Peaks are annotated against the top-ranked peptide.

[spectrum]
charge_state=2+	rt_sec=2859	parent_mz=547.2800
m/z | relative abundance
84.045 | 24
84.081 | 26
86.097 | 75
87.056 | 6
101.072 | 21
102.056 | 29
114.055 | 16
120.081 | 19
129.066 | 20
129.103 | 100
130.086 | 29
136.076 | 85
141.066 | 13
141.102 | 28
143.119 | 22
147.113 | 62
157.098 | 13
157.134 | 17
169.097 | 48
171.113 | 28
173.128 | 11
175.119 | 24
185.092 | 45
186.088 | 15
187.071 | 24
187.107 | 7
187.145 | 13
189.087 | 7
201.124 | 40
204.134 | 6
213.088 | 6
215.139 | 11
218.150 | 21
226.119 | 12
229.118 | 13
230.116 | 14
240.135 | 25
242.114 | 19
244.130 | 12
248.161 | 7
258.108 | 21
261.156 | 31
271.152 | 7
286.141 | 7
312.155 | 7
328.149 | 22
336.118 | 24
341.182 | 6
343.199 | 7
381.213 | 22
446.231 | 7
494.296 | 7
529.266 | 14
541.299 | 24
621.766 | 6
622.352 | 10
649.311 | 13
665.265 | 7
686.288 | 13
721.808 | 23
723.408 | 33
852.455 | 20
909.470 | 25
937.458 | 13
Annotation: 147.113 (y1+ +K); 218.150 (y2+ +A); 381.213 (y3+ +Y); 494.296 (y4+ +L); 622.352 (y5+ +Q); 723.408 (y6+ +T); 852.455 (y7+ +E); 909.470 (y8+ +G); 114.055 (b1+ +(ac)-A); 185.092 (b2+ +A); 242.114 (b3+ +G); 129.103 (y1-H2O+); 130.086 (y1-NH3+); 201.124 (y2-NH3+); 446.231 (y8-H2O++); 157.098 (a2+); 258.108 (internal AGE); 343.199 (internal TQL); 84.045 (immonium E-H2O); 84.081 (immonium K-NH3); 86.097 (immonium L/I); 101.072 (immonium Q); 102.056 (immonium E); 136.076 (immonium Y)
Proposed peptide: (ac)-AAGETQLYAK
ID confidence: confident
Mods: acetylation on the N-terminus; Chemical formula: C48H76N12O17; Precursor error: +0.3 ppm; Matched intensity: 55%; Cleavages seen: 9 of 9; From protein: Ubiquitin-associated and SH3 domain-containing protein A (UBASH3A, P57075); Residues: 2-11; Measured neutral mass: 1092.545 Da

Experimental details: The sample is from Homo sapiens. The digestion used trypsin. Fragmentation = HCD.